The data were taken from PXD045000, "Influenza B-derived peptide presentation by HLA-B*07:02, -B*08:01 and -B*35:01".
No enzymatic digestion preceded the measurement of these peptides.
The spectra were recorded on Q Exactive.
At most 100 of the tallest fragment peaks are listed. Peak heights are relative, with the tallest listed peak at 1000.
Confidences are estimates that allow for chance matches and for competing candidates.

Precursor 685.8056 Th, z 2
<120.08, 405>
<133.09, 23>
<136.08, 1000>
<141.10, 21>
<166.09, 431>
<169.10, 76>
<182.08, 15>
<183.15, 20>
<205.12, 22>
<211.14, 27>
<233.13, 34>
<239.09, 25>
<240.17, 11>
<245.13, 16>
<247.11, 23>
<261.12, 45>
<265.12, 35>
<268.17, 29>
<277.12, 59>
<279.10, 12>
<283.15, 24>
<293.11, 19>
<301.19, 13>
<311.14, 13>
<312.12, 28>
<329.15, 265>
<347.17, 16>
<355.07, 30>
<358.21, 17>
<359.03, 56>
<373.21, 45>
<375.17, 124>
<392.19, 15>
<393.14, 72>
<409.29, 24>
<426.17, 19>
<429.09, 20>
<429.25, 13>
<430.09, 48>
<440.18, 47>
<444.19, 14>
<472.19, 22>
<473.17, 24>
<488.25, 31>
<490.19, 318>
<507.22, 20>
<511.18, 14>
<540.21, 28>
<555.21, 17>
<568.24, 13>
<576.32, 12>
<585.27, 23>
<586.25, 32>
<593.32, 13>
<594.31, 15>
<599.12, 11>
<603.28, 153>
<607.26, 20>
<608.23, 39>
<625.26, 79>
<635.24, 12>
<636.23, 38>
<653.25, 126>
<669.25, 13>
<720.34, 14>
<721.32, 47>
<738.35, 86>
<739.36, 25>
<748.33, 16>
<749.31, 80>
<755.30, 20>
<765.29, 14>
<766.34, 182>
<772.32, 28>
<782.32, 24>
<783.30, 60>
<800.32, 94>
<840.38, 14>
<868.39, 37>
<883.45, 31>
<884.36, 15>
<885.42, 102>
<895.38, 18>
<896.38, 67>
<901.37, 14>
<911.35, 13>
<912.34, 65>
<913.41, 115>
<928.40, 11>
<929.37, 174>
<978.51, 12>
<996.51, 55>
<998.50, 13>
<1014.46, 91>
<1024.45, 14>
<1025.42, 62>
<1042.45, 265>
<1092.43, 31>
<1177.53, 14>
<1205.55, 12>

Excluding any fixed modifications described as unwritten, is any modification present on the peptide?
No modifications to list.

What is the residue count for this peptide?
Its length is 10 residues.

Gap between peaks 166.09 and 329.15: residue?
Gap: 163.06 | Match: tyrosine (Y) | Residue mass: 163.06

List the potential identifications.
1) LPYNDYFEYF | 0.99

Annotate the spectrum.
Y immonium	136.08
y1	166.09
a2	183.15
b2	211.14
PY-CO internal	233.13
PY internal	261.12
EY-CO internal	265.12
FE internal	277.12
DY internal	279.10
EY internal	293.11
y2-H2O	311.14
y2	329.15
PYN internal	375.17
YND internal	393.14
DYF internal	426.17
y3-H2O	440.18
b4	488.25
PYND internal	490.19
NDYF internal	540.21
b5-H2O	585.27
b5-NH3	586.25
b5	603.28
PYNDY internal	653.25
a6	738.35
b6-H2O	748.33
b6-NH3	749.31
b6	766.34
PYNDYF internal	800.32
a7	885.42
b7-NH3	896.38
b7	913.41
a8	1014.46
b8-NH3	1025.42
b8	1042.45

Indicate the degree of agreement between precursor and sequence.
Calculation gives m/z 685.8006, hence an error of +7.3 ppm.

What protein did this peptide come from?
Histone deacetylase 1 (HDAC1, Q13547), residues 328 to 337 (shared; other genes: 1).